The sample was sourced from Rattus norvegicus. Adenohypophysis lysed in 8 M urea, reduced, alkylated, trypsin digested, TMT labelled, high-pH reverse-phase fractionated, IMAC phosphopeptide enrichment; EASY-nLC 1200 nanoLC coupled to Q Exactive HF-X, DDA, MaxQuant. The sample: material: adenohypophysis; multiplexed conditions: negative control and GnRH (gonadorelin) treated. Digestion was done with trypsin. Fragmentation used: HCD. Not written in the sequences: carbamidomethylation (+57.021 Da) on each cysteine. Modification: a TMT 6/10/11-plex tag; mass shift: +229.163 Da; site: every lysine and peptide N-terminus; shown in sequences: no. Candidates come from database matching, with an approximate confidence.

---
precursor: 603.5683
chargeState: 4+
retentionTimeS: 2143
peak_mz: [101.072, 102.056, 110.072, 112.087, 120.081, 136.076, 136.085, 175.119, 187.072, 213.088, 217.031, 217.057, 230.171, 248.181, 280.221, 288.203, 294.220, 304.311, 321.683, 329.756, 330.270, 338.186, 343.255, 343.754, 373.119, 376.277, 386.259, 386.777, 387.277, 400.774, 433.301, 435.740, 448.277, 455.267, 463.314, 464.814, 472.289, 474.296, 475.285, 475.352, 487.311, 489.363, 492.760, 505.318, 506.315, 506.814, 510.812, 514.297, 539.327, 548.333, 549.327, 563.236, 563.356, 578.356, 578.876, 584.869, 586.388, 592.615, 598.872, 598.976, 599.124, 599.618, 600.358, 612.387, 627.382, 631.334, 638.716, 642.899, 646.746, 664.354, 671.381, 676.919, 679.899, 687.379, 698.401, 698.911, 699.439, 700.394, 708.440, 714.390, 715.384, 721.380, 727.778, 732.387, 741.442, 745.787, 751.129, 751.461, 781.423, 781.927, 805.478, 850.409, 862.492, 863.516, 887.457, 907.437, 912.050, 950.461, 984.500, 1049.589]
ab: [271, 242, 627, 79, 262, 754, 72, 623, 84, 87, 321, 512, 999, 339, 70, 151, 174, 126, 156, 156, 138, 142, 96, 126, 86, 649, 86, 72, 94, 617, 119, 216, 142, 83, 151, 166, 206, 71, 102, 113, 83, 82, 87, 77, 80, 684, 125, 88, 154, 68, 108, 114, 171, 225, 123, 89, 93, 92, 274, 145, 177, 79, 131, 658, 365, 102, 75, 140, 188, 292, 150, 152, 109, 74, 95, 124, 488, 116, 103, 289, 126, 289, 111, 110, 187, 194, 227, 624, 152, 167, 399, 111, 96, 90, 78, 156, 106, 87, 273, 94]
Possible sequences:
- FATDGEGYKPCDPQVIR 99%
PTMs: only the fixed ones
Molecular formula: C101[13C]8H169N25[15N]2O32S
Explained intensity: 33%
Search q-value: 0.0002
From protein: Spectrin beta chain (Sptbn1, A6JQC5)
Position in protein: 594-610
Organism: Rattus norvegicus
Order taken from the database: F1-A2, C11-D12, P13-Q14
Interpreted peaks: 101.072 is Q immonium, 102.056 is E immonium, 112.087 is R-17 immonium, 120.081 is F immonium, 136.076 is Y immonium, 175.119 is y1, 230.171 is tag ion, 288.203 is y2, 373.119 is internal PCD, 387.277 is y3, 448.277 is b2, 492.760 is y8^2, 549.327 is b3, 578.356 is internal GYK, 612.387 is y5, 664.354 is b4, 671.381 is y9^2, 714.390 is b9^2, 721.380 is b5, 781.423 is y11^2, 781.927 is y11^2 isotope, 850.409 is b6, 887.457 is y7, 907.437 is b7, 984.500 is y8